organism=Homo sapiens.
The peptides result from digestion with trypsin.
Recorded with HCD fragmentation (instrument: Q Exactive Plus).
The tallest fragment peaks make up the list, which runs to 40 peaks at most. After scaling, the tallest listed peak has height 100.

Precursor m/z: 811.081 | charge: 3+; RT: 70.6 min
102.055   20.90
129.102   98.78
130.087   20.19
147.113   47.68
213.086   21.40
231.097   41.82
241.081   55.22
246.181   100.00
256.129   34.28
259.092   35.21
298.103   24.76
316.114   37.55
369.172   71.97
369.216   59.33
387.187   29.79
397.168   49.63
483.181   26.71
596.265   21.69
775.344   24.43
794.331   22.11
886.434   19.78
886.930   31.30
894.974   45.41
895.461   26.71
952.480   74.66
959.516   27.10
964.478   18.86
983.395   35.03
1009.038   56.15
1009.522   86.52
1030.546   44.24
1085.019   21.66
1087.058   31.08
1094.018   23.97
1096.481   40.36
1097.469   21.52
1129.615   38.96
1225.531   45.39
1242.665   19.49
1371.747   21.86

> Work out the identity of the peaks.
147.113: y1 +K
246.181: y2 +V
959.516: y8
1030.546: y9 +A
1129.615: y10 +V
1371.747: y12 +EI
894.974: y16^2
952.480: y17^2 +D
1009.038: y18^2 +I
1087.058: y20^2 +GV
259.092: b2 +EE
316.114: b3 +G
129.102: y1-18
130.087: y1-17
241.081: b2-18
298.103: b3-18
397.168: b4-18
1085.019: b20-17^2
102.055: a1
231.097: a2

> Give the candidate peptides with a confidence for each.
EEGVIDSSDKEIVAEAERLDVK - confident

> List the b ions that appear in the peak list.
b2 and b3.

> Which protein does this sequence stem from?
Eukaryotic translation initiation factor 5 (EIF5, P55010), residues 252 to 273.

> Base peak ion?
What appears at m/z 246.181 is y2, namely the last 2 residues (VK), charge 1+.